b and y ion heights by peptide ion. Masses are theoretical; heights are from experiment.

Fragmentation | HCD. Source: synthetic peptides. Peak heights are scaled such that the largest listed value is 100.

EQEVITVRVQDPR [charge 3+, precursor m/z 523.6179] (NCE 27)
175.119/2 <y1>
258.108/4 <b2>
272.172/100 <y2>
385.717/1 <y6++>
387.151/2 <b3>
435.251/2 <y7++>
485.775/16 <y8++>
515.257/1 <y4>
542.317/21 <y9++>
591.851/10 <y10++>
614.326/1 <y5>
649.341/1 <b11++>
656.373/16 <y11++>
720.402/1 <y12++>

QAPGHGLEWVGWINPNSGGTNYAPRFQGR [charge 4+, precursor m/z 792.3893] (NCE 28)
175.119/3 <y1>
200.103/5 <b2>
297.156/1 <b3>
416.233/2 <y7++>
488.735/4 <b9++>
497.764/1 <y8++>
507.267/2 <y4>
538.270/2 <b10++>
541.266/15 <y15+++>
548.258/1 <b6>
554.786/2 <y9++>
566.780/5 <b11++>
579.280/4 <y16+++>
605.310/2 <y10++>
633.821/5 <y11++>
659.820/6 <b12++>
661.342/1 <b7>
662.331/14 <y12++>
705.847/17 <y13++>
716.362/2 <b13++>
760.421/3 <y6>
762.869/16 <y14++>
790.384/5 <b8>
811.395/100 <y15++>
831.458/1 <y7>
868.417/67 <y16++>
922.447/1 <b17++>
924.959/22 <y17++>
938.460/2 <y25+++>
957.467/2 <y26+++>
976.464/4 <b9>
1017.998/3 <y18++>
1046.509/16 <y19++>
1075.532/6 <b10>
1096.043/2 <y20++>
1132.553/11 <b11>
1253.604/1 <y22++>
1318.633/4 <b12>
1431.717/3 <b13>

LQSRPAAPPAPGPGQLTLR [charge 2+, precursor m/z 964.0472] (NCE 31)
175.119/72 <y1>
242.150/29 <b2>
288.203/5 <y2>
485.283/100 <b4>
602.346/39 <y12++>
653.373/8 <b6>
724.410/74 <b7>
784.468/7 <y7>
821.463/6 <b8>
843.476/14 <y17++>
938.542/36 <y9>
989.553/74 <b10>
1106.632/16 <y11>
1143.627/7 <b12>
1203.684/76 <y12>
1274.722/8 <y13>
1442.811/49 <y15>

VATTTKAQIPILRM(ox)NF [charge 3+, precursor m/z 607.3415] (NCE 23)
166.086/5 <y1>
171.113/25 <b2>
272.160/5 <b3>
280.129/1 <y2>
348.679/1 <y5++>
373.208/1 <b4>
401.227/11 <b8++>
427.165/1 <y3>
453.747/100 <y7++>
457.769/10 <b9++>
474.256/1 <b5>
506.295/6 <b10++>
510.289/3 <y8++>
562.837/2 <b11++>
583.266/4 <y4>
602.351/1 <b6>
619.379/1 <b12++>
673.388/1 <b7>
673.884/1 <y11++>
696.350/12 <y5>
724.408/5 <y12++>
770.948/2 <b14++>
774.932/11 <y13++>
801.446/25 <b8>
809.434/6 <y6>
825.456/56 <y14++>
827.969/5 <b15++>
860.974/15 <y15++>
906.487/57 <y7>
914.531/25 <b9>
1019.571/1 <y8>
1124.667/1 <b11>
1218.666/1 <y10>

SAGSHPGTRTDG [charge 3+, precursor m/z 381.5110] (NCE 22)
159.076/17 <b2>
352.172/12 <y7++>
420.702/11 <y8++>
464.218/5 <y9++>
492.728/100 <y10++>
528.247/38 <y11++>
606.284/4 <y6>
703.337/39 <y7>

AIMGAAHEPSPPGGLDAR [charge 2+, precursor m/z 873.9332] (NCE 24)
175.119/2 <y1>
185.128/3 <b2>
246.156/35 <y2>
361.183/3 <y3>
444.228/6 <b5>
515.265/5 <b6>
531.289/2 <y5>
616.805/22 <y12++>
652.323/36 <y13++>
652.324/36 <b7>
687.842/3 <y14++>
716.352/9 <y15++>
781.366/67 <b8>
781.873/19 <y16++>
869.448/3 <y9>
965.451/11 <b10>
966.500/100 <y10>
1095.543/26 <y11>
1232.602/17 <y12>
1303.639/7 <y13>
1431.698/4 <y15>
1501.710/21 <b16>
1562.738/2 <y16>
1572.748/3 <b17>

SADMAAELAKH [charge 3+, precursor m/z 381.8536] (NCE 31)
156.077/100 <y1>
159.076/4 <b2>
178.108/1 <y3++>
234.650/5 <y4++>
284.172/18 <y2>
299.171/1 <y5++>
334.690/5 <y6++>
355.209/21 <y3>
370.208/11 <y7++>
405.144/18 <b4>
468.293/19 <y4>
476.181/11 <b5>
547.218/2 <b6>
597.336/21 <y5>
668.373/24 <y6>
676.261/1 <b7>
739.410/30 <y7>

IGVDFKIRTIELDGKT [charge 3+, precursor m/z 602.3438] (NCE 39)
120.066/56 <y1>
171.113/100 <b2>
248.160/41 <y2>
270.181/14 <b3>
305.182/50 <y3>
330.689/2 <b6++>
385.208/22 <b4>
420.209/19 <y4>
465.282/5 <b8++>
515.806/10 <b9++>
532.277/3 <b5>
533.293/13 <y5>
573.330/4 <y10++>
636.869/17 <b11++>
637.377/12 <y11++>
660.372/22 <b6>
693.411/3 <b12++>
710.912/9 <y12++>
750.925/4 <b13++>
768.425/10 <y13++>
773.456/4 <b7>
843.483/4 <b15++>
846.470/16 <y15++>
1030.604/11 <b9>
1032.568/9 <y9>
1145.652/14 <y10>
1272.731/16 <b11>
1273.747/16 <y11>

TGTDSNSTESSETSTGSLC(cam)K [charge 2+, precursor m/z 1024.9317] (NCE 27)
159.076/5 <b2>
307.143/26 <y2>
375.151/18 <b4>
564.281/26 <y5>
576.226/10 <b6>
663.258/6 <b7>
665.329/25 <y6>
752.361/34 <y7>
764.306/6 <b8>
853.408/32 <y8>
893.348/9 <b9>
945.897/6 <y18++>
982.451/20 <y9>
1069.483/38 <y10>
1156.515/100 <y11>
1196.455/7 <b12>
1285.558/53 <y12>
1297.503/6 <b13>
1386.605/45 <y13>
1473.637/40 <y14>
1587.680/8 <y15>